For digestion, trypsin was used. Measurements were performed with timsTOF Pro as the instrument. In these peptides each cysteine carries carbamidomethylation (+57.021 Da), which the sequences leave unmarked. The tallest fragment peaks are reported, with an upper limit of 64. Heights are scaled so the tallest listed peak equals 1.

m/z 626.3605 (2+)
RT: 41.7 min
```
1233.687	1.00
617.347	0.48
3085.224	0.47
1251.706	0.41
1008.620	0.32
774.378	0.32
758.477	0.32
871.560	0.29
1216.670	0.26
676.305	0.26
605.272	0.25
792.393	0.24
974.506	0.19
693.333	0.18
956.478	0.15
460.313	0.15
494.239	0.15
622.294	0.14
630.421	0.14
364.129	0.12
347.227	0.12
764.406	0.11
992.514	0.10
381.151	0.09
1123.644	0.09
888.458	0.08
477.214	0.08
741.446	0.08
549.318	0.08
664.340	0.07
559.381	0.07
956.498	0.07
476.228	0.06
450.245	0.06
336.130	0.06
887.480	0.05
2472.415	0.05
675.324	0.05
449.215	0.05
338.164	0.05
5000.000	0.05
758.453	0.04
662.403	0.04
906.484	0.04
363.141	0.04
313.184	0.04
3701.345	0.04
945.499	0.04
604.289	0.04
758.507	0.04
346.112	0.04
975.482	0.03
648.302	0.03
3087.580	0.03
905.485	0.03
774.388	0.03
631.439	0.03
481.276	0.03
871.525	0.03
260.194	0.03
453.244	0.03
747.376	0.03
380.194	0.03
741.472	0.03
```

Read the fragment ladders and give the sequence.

Neutral precursor mass: 1250.706 Da, from m/z 626.3605 at charge 2+.

For the y series, read from the C-terminus and start from water plus a proton (19.018):
y2 260.194: +241.176 = possibly K + L/I (order not shown)
y3 347.227: +87.033 = S
y4 460.313: +113.086 = L/I
y5 559.381: +99.068 = V
y6 630.421: +71.040 = A
y7 758.477: +128.056 = Q
y8 871.560: +113.083 = L/I
y9 1008.620: +137.060 = H
y10 1123.644: +115.024 = D
Last y ion to whole peptide (MH+): 128.07 = Q

Here is the b series, read from the N-terminus and starting from a proton (1.007):
b(n) 381.151: +380.144 = a gap of unknown composition
b(n) 494.239: +113.088 = L/I
b(n) 622.294: +128.055 = Q
b(n) 693.333: +71.039 = A
b(n) 792.393: +99.060 = V
b(n) 905.485: +113.092 = L/I
b(n) 992.514: +87.029 = S
End of the b ladder to MH+ - H2O: 241.19 = possibly K + L/I (order not shown)

Reading, N- to C-terminus: QDHLQAVLS[241.176 Da] (unresolved stretches are given as masses). Mass does not tell L from I, so L stands for either.

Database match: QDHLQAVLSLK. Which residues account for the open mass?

241.176 = LK (calculated 241.179)
Total: 1250.698 Da calculated, 1250.706 Da from the precursor.

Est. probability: 0.99
Peak identities: y2 (260.194), LQA internal (313.184), b6-H2O++ (338.164), y3 (347.227), b3-H2O (363.141), b3-NH3 (364.129), b3 (381.151), HLQA internal (450.245), b8++ (453.244), y4 (460.313), b4-H2O (476.228), b4-NH3 (477.214), b4 (494.239), y5 (559.381), b5-H2O (604.289), b5-NH3 (605.272), precursor-H2O++ (617.347), b5 (622.294), y6 (630.421), b6-H2O (675.324), b6-NH3 (676.305), b6 (693.333), y7-NH3 (741.446), y7 (758.477), a7 (764.406), b7-H2O (774.388), b7 (792.393), y8 (871.560), b8-H2O (887.480), b8-NH3 (888.458), b8 (905.485), b9-H2O (974.506), b9-NH3 (975.482), b9 (992.514), y9 (1008.620), y10 (1123.644), precursor (1251.706)